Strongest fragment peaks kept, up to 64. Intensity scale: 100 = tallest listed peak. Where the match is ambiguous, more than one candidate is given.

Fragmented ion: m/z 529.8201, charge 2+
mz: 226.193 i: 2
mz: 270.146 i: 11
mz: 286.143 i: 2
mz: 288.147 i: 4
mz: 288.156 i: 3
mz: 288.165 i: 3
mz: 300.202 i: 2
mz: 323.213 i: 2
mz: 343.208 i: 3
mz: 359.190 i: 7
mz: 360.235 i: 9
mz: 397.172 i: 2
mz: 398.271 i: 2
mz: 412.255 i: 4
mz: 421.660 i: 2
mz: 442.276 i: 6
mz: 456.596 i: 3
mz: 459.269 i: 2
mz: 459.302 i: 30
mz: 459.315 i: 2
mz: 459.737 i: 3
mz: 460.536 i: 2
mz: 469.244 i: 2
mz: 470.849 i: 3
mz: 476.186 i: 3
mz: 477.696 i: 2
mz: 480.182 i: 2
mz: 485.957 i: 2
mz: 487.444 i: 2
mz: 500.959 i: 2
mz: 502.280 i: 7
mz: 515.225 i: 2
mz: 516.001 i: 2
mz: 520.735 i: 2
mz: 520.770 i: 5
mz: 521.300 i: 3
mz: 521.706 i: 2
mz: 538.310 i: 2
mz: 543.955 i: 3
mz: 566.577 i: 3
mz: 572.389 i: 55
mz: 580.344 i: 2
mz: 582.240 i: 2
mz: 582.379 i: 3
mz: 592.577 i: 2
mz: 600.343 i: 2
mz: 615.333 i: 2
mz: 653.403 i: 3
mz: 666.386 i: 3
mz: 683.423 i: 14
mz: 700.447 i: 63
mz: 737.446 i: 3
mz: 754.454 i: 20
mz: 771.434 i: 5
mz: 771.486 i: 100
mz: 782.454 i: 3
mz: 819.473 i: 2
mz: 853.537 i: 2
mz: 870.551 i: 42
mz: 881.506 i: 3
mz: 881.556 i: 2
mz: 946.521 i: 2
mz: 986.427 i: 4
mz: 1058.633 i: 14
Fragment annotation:
- 771.486: y6+
- 700.447: y5+
- 572.389: y4+
- 870.551: y7+
- 459.302: y3+
- 754.454: y6-NH3+
- 683.423: y5-NH3+
- 1058.633: p+
- 270.146: b3-H2O+
- 360.235: y2+
- 359.190: b4+
- 442.276: y3-NH3+
- 412.255: internal-VAQI
- 521.300: p-NH3++
- 343.208: y2-NH3+
- 288.156: b3+
- 600.343: b6+
- 853.537: y7-NH3+
- 469.244: b5-H2O+
Putative IDs:
- STVAQIVK(cam)R, probability 0.35
- STVAQLVK(cam)R, probability 0.35

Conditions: Proteolytic enzyme: trypsin. Instrument used: timsTOF Pro.